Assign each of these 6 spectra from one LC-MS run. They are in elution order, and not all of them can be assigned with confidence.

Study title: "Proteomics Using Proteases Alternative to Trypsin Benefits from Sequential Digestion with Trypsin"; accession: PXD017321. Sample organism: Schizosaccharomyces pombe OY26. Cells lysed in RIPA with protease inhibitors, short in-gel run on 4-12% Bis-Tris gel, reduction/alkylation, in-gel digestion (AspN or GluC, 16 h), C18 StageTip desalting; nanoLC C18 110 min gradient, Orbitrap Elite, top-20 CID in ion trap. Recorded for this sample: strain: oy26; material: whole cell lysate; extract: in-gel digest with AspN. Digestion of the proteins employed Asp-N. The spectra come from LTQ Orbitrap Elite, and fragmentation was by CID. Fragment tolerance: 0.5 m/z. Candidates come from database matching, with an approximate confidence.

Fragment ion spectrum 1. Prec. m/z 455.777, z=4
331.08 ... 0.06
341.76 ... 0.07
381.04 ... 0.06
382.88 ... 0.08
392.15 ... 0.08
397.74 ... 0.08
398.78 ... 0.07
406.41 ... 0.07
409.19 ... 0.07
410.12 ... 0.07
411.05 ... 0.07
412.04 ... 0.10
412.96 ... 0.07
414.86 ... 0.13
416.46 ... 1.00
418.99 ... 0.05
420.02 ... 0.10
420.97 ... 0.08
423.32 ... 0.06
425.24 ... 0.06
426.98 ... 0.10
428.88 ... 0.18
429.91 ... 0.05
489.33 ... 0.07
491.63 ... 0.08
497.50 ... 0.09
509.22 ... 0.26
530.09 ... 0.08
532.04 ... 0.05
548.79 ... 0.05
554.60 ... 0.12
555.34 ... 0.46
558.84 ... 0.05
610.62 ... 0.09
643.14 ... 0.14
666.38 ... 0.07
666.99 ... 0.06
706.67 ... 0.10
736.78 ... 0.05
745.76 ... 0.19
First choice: SAHLKGGAKRVIISAPSK, 0.90
Fragment annotation:
509.22 y15(3+) or a5
745.76 b15(2+)
428.88 y13(3+)
706.67 y14(2+)
497.50 b15(3+)
489.33 y5
666.38 b13(2+)
409.19 b4
331.08 y3

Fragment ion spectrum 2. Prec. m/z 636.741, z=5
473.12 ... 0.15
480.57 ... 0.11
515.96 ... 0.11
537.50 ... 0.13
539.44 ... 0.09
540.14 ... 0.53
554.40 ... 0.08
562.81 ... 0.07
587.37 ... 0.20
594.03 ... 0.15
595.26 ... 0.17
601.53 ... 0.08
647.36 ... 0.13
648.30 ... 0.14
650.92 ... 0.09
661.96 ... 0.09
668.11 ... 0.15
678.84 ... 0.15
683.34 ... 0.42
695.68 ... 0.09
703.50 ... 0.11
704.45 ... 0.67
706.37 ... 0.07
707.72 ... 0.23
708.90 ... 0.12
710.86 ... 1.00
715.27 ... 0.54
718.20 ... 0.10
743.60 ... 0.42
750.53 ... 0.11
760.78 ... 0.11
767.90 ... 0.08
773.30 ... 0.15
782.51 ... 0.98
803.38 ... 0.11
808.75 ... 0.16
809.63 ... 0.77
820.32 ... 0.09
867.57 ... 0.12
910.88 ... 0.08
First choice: DPSYKQQILIFTQPLIGNYGVPDC[Carbamidomethyl]KKR via the M+1 peak, 0.90
Source protein: Carbamoyl phosphate synthase arginine-specific small chain (arg5, O60060)
Residues: 86-112
Protein's organism: Schizosaccharomyces pombe
Fragment annotation:
594.03 b10(2+)
537.50 b9(2+)
803.38 y6
760.78 y13(2+)
706.37 y5

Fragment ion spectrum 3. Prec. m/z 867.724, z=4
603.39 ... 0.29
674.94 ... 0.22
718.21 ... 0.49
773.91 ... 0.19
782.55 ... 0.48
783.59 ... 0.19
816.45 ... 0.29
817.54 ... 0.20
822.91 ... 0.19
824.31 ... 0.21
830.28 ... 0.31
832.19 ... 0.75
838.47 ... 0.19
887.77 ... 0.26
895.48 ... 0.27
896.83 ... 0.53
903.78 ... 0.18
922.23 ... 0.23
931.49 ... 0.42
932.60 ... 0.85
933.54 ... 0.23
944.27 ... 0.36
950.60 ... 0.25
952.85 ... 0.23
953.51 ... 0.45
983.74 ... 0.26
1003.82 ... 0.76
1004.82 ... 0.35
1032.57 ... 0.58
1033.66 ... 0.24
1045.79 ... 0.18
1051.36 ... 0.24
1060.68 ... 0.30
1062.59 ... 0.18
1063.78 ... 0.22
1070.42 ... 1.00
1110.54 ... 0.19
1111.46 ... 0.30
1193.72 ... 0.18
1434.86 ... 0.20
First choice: MQIFVKTLTGKTITLEVESSDTIDNVKSKIQ via the M+1 peak, 0.98
Fragment annotation:
1003.82 y18(2+)
832.19 y15(2+)
1032.57 y28(3+)
896.83 y16(2+)
931.49 y8
603.39 y5
816.45 y7
952.85 b17(2+) or y17(2+)
1434.86 y13
1110.54 y20(2+)
822.91 y15-18(2+)
838.47 b15(2+)
1062.59 b9

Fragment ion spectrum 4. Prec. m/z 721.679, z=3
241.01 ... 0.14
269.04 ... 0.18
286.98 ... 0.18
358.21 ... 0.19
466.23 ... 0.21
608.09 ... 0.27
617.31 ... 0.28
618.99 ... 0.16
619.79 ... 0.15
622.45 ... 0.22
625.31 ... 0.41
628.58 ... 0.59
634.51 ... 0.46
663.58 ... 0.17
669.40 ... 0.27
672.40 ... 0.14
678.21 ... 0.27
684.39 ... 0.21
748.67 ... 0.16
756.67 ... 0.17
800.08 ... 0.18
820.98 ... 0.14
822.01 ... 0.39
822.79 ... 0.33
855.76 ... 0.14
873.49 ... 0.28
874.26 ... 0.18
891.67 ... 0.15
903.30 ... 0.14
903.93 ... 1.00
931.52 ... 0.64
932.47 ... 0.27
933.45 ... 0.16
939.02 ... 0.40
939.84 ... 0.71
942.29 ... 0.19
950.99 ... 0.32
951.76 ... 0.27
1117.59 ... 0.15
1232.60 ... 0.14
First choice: [Acetyl]-DEAYFKIHGEPLFSSHML, 0.35
Fragment annotation:
903.93 y15(2+)
931.52 y8
634.51 b16(3+)
939.02 y16(2+)
822.01 y14(2+)
950.99 b16(2+)
873.49 b15-18(2+)
669.40 y17(3+)
678.21 b17(3+)
932.47 y8 M+1
466.23 y8(2+)
684.39 y12(2+)
358.21 b3
269.04 b2-18
286.98 b2
748.67 y13(2+)
618.99 y11-18(2+)
1117.59 y10
1232.60 b10

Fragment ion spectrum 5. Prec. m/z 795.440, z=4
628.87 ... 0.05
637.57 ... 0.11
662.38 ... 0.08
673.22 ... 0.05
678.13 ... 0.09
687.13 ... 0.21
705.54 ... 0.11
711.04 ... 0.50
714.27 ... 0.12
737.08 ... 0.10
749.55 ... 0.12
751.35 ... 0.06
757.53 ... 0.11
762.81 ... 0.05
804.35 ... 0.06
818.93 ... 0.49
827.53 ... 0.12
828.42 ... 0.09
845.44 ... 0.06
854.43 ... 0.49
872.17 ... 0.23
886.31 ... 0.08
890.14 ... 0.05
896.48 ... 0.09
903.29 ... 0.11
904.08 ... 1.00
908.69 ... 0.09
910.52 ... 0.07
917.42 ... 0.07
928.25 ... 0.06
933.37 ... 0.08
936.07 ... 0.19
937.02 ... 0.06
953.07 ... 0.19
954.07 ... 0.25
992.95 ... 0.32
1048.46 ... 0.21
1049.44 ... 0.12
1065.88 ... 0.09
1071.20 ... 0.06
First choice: DNM[Oxidation]SKLVEDPQVVAPFLPKLLPGLYHIK via the M+1 peak, 0.90
Source protein: Elongation factor 3 (tef3, O94489)
Residues: 276-303
Protein's organism: Schizosaccharomyces pombe
Fragment annotation:
711.04 y19(3+)
818.93 y14(2+)
854.43 y15(2+)
1048.46 b9
687.13 b12(2+)
953.07 y17(2+)
827.53 y7
1049.44 b9 M+1
705.54 b6
637.57 b11(2+)
1065.88 y19(2+)
933.37 b8
804.35 b7

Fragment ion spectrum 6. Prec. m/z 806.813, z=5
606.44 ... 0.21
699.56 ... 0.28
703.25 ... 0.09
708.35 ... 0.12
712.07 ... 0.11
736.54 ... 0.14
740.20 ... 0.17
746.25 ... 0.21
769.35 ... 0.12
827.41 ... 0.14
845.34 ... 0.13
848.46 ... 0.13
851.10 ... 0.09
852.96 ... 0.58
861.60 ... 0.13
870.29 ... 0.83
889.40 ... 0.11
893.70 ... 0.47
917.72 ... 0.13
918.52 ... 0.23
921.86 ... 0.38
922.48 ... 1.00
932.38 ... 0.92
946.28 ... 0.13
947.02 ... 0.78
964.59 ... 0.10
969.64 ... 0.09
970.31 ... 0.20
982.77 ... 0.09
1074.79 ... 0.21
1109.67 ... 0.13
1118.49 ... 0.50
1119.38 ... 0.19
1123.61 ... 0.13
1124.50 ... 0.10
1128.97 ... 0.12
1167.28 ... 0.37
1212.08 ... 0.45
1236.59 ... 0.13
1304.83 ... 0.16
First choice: DMVNYTTGKILWGEPGTNSQHSFFQLIHQGTKLIPA via the M+1 peak, 0.85
Source protein: Glucose-6-phosphate isomerase (pgi1, P78917)
Residues: 374-409
Protein's organism: Schizosaccharomyces pombe
Fragment annotation:
699.56 y7
1074.79 y19-18(2+)
827.41 y8
1123.61 b10
1236.59 b11
712.07 b12(2+)
1124.50 b10 M+1
964.59 y9